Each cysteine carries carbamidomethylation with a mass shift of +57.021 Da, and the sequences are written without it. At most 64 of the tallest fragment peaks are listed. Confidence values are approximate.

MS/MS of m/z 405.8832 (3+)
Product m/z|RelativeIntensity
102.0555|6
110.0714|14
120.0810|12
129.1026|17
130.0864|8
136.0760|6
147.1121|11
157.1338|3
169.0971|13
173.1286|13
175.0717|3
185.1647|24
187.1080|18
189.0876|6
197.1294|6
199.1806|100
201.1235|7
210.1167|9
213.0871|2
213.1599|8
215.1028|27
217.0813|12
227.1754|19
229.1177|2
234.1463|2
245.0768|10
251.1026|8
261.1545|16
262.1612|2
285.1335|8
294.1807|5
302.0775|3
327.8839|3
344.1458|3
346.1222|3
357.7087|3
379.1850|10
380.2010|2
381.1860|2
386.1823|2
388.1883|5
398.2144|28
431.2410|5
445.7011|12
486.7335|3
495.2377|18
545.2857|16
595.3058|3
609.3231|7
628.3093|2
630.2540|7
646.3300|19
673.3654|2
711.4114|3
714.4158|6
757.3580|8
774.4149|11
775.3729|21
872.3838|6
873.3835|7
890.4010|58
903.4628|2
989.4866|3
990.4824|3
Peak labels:
147.11  y1 +K
261.15  y2 +N
398.21  y3 +H
545.29  y4 +F
646.33  y5 +T
775.37  y6 +E
388.19  y6++
890.40  y7 +D
445.70  y7++
495.24  y8++ +V
227.18  b2 +LI
129.10  y1-H2O
130.09  y1-NH3
380.20  y3-H2O
381.19  y3-NH3
628.31  y5-H2O
757.36  y6-H2O
379.19  y6-H2O++
872.38  y7-H2O
873.38  y7-NH3
486.73  y8-NH3++
199.18  a2
185.16  internal IV-CO
187.11  internal VD-CO
213.16  internal IV
215.10  internal VD
217.08  internal DE-CO
245.08  internal DE
285.13  internal FH
344.15  internal VDE
346.12  internal DET
386.18  internal TFH
102.06  imm. E
110.07  imm. H
120.08  imm. F
Peptide: LIVDETFHNK
Probability: 0.99
Close rivals: none found
PTMs: none
Molecular formula: C55H86N14O17
Theoretical neutral mass: 1214.6295 Da
Error: -1.5 ppm
Matched intensity: 78%
Protein: Alanine--tRNA ligase (alaS, A0A3Q8CX99)
Residues: 554-563
Likely also present: IDSETELHFK (3+, m/z 406.87): b2 229.12, y2 294.18, y3 431.24, y5 673.37, y6 774.41, y7 903.46, y8 990.48

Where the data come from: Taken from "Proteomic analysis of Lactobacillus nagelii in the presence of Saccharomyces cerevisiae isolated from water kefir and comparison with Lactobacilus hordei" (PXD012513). Conditions of this sample: organism: Liquorilactobacillus hordei; strain: TMW 1.1822; material: whole culture cells; treatment: none (single culture); time: 10 hour; medium: water kefir medium. Proteolysis: trypsin. Data were collected with HCD fragmentation on Q Exactive HF.